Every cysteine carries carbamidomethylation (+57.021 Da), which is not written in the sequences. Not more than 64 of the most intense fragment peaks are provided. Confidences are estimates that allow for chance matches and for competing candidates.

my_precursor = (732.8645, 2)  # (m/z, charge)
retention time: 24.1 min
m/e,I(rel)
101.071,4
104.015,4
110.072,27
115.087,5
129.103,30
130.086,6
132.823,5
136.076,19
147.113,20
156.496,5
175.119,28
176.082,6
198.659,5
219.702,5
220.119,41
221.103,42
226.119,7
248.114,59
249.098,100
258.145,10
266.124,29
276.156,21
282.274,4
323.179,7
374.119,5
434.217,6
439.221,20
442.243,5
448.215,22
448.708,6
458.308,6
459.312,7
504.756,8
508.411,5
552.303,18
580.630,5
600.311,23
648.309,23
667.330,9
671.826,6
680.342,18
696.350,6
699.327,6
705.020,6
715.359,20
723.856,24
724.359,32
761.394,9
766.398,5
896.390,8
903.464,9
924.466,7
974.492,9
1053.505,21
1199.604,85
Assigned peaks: 101.071 [a(1)]; 110.072 [imm. H]; 129.103 [y(1)-H2O]; 130.086 [y(1)-NH3]; 136.076 [imm. Y]; 147.113 [y(1)]; 226.119 [int PQ]; 248.114 [b(2)-H2O]; 249.098 [b(2)-NH3]; 258.145 [y(2)-H2O]; 266.124 [b(2)]; 276.156 [y(2)]; 434.217 [int HPQA]; 439.221 [y(3)]; 448.215 [b(8)-H2O^2+]; 448.708 [b(8)-NH3^2+]; 504.756 [b(9)-H2O^2+]; 552.303 [y(4)]; 600.311 [y(10)^2+]; 648.309 [int PQAHVD]; 667.330 [y(5)]; 699.327 [b(6)]; 723.856 [prec-H2O^2+]; 724.359 [prec-NH3^2+]; 766.398 [y(6)]; 903.464 [y(7)]; 974.492 [y(8)]; 1199.604 [y(10)]
Peptide: QHPQAHVDIYEK (99%)
Modifications: none
Chemical formula: C65H97N19O20
Calculated monoisotopic mass: 1463.7157 Da
Precursor error: -0.9 ppm
Bonds covered: 9 of 11
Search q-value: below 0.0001
Neutral mass: 1463.714 Da

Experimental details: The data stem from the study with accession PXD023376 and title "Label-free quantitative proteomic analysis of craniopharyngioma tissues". Sampled organism(s): Homo sapiens. Conditions of this sample: material: tumor tissue; clinical group: papillary craniopharyngioma. Proteins were cut into peptides with trypsin. For these measurements the instrument was Q Exactive Plus and fragmentation was done by HCD.